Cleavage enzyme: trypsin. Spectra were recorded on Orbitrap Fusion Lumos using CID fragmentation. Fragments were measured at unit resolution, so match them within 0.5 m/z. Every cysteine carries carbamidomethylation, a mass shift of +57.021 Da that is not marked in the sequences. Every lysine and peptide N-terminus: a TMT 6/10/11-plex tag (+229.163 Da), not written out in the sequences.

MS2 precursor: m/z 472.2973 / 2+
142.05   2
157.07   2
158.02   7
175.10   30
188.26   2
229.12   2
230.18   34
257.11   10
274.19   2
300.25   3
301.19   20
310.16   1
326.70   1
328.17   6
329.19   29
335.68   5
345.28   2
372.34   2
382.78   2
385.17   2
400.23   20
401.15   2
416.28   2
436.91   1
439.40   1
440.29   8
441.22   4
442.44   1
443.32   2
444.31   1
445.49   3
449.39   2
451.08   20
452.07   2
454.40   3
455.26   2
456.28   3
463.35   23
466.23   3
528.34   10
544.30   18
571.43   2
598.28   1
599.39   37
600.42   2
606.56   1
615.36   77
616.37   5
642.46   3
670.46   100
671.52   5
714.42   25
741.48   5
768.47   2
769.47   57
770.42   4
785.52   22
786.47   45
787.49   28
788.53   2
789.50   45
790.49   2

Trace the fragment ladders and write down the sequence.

The precursor has m/z 472.2973 and charge 2+, which gives a neutral mass of 942.580 Da.

Series: y; read from: C-terminus; start: water plus a proton (19.018):
y1 175.10: +156.08 = R
y2 274.19: +99.09 = V
y3 345.28: +71.09 = A
y 544.30: +199.02 = a mass that would fit A + Q
y 615.36: +71.06 = A
Intact peptide (MH+) less the final y ion: 328.23 = V with the terminal +229.16

b series, reading in from the N-terminus, initial value a proton (1.007):
b1 329.19: +328.18 = V with the terminal +229.16
b2 400.23: +71.04 = A
b 528.34: +128.11 = a mass that would fit Q, or A + G
b 599.39: +71.05 = A
b 670.46: +71.07 = A
b 769.47: +99.01 = V
Taking water and the last b ion from MH+ leaves 156.11 = R

Partial sequence: VA<gap 128.11>AAVR.

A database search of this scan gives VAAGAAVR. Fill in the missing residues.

128.11 = AG (calculated 128.059)
Total: 942.581 Da calculated, 942.580 Da from the precursor.

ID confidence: almost certain
Assigned peaks: y1+ = 175.10, y2+ = 274.19, y3+ = 345.28, y6+ = 544.30, y7+ = 615.36, b1+ = 329.19, b2+ = 400.23, b4+ = 528.34, b5+ = 599.39, b6+ = 670.46, b7+ = 769.47, y1-NH3+ = 158.02, y2-NH3+ = 257.11, y3-NH3+ = 328.17, y5-NH3+ = 456.28, a1+ = 301.19, a3+ = 443.32, a5+ = 571.43, a6+ = 642.46, a7+ = 741.48, precursor-H2O++ = 463.35, b2+ M+1 = 401.15, b5+ M+1 = 600.42, y7+ M+1 = 616.37, b6+ M+1 = 671.52, b7+ M+1 = 770.42